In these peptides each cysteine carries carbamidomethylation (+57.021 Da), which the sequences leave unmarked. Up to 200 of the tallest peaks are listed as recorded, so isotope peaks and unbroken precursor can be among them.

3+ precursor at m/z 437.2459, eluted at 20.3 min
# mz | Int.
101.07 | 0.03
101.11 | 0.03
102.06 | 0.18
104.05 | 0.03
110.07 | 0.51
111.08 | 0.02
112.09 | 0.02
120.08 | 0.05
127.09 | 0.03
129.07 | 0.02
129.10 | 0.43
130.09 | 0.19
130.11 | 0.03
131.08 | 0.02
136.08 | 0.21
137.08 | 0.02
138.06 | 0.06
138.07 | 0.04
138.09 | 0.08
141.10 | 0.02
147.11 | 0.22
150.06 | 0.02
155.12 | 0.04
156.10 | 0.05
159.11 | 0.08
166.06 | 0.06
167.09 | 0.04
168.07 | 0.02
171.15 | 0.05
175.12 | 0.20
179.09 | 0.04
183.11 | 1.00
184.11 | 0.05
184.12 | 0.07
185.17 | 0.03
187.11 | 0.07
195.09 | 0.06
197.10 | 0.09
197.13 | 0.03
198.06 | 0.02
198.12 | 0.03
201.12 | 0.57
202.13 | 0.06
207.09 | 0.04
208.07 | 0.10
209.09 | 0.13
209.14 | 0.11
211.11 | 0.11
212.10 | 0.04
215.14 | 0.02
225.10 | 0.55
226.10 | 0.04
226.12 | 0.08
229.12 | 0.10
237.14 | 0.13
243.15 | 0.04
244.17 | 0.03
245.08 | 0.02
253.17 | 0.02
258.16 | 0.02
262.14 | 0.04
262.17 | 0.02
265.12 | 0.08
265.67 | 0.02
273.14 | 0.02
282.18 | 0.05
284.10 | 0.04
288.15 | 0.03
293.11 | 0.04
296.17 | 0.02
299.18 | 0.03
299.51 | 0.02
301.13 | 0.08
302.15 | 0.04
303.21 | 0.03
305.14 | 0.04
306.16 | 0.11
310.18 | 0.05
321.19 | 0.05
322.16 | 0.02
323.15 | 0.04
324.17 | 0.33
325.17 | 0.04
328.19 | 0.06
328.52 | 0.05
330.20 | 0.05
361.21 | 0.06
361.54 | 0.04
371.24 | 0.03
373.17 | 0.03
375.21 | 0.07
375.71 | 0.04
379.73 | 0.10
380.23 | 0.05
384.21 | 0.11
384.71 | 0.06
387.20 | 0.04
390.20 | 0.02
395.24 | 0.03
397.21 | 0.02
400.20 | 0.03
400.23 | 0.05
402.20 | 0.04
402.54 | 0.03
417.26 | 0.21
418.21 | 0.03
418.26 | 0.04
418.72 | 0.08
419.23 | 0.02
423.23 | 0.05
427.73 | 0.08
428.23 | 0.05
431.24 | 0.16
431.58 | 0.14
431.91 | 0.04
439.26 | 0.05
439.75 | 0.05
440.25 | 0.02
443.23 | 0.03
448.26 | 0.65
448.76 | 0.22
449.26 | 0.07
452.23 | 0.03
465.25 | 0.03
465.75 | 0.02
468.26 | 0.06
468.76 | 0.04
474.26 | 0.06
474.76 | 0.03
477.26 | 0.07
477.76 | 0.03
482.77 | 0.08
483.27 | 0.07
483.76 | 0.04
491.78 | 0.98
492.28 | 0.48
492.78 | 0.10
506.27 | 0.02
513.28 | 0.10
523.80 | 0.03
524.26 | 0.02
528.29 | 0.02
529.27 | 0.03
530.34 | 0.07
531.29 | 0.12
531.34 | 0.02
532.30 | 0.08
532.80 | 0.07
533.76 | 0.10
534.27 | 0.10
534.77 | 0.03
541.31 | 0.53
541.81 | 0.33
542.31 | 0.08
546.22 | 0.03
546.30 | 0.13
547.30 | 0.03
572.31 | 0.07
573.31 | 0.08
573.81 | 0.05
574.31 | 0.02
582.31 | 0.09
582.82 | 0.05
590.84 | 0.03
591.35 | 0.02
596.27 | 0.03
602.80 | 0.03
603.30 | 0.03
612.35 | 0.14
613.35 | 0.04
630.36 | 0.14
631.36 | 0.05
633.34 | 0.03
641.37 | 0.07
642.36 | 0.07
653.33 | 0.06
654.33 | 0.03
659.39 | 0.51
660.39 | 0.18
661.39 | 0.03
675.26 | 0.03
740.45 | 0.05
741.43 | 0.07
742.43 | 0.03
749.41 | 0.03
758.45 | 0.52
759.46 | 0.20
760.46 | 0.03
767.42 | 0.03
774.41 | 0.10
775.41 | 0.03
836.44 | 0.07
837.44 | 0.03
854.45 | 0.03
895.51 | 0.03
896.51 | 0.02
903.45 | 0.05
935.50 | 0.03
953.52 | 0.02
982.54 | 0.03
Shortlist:
  EVVSHVIRQDK (99%)
Formula: C56H96N18O18
Calculated monoisotopic mass: 1308.7150 Da
Precursor error: +0.7 ppm
Intensity explained: 64%
From protein: 4-hydroxyphenylpyruvate dioxygenase (hpda, A0A671TRB6)
Protein positions: 56-66
Organism: Sparus aurata
Order taken from the database: none
Peaks accounted for:
Q immonium 101.07
K immonium 101.11
a1 102.06
H immonium 110.07
H immonium 13C 111.08
R-NH3 immonium 112.09
y1-H2O 129.10
y1-NH3 130.09
y1-H2O 13C 130.11
y1 147.11
int(VS-CO) 159.11
int(VS) 187.11
int(SH-CO) 197.10
a2 201.12
a2 13C 202.13
int(SH-H2O) 207.09
int(HV-CO) 209.14
b2-H2O 211.11
int(SH) 225.10
int(SH) 13C 226.10
b2 229.12
int(HV) 237.14
y2 262.14
int(VSH-H2O) 306.16
b3-H2O 310.18
y5-H2O^2 321.19
int(VSH) 324.17
int(VSH) 13C 325.17
b3 328.19
y5^2 330.20
y9^3 361.21
y9^3 13C 361.54
y3-NH3 373.17
y6^2 379.73
y6^2 13C 380.23
y3 390.20
b4-H2O 397.21
int(RQD) 400.20
int(VVSH) 423.23
precursor-H2O^3 431.24
precursor-H2O^3 13C 431.58
precursor-H2O^3 13C2 431.91
y7-H2O^2 439.26
y7-NH3^2 439.75
y7-NH3^2 13C 440.25
y7^2 448.26
y7^2 13C 448.76
y7^2 13C2 449.26
y8-H2O^2 482.77
y8-NH3^2 483.27
y8-NH3^2 13C 483.76
y8^2 491.78
y8^2 13C 492.28
y8^2 13C2 492.78
int(IRQD) 513.28
y4-H2O 528.29
y4-NH3 529.27
y9-H2O^2 532.30
y9-H2O^2 13C 532.80
y9^2 541.31
y9^2 13C 541.81
y9^2 13C2 542.31
y4 546.30
y4 13C 547.30
b10-H2O^2 573.31
b10-H2O^2 13C 573.81
b10-H2O^2 13C2 574.31
b10^2 582.31
b10^2 13C 582.82
y10^2 590.84
y10^2 13C 591.35
b6-H2O 633.34
y5-H2O 641.37
y5-NH3 642.36
y5 659.39
y5 13C 660.39
y5 13C2 661.39
y6-H2O 740.45
y6-NH3 741.43
y6-NH3 13C 742.43
y6 758.45
y6 13C 759.46
y6 13C2 760.46
y7 895.51
y7 13C 896.51
y8 982.54
Another precursor seems to contribute: NKYEDEINKR (3+), giving y1 175.12, b2 243.15, y2 303.21, y3 417.26, y4 530.34, y6 774.41, y7 903.45

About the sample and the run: This sample is of Sparus aurata origin. Experimental condition: material: liver; trial: net handling; time: 45 days. For digestion, trypsin was used. The measurements were made on Q Exactive.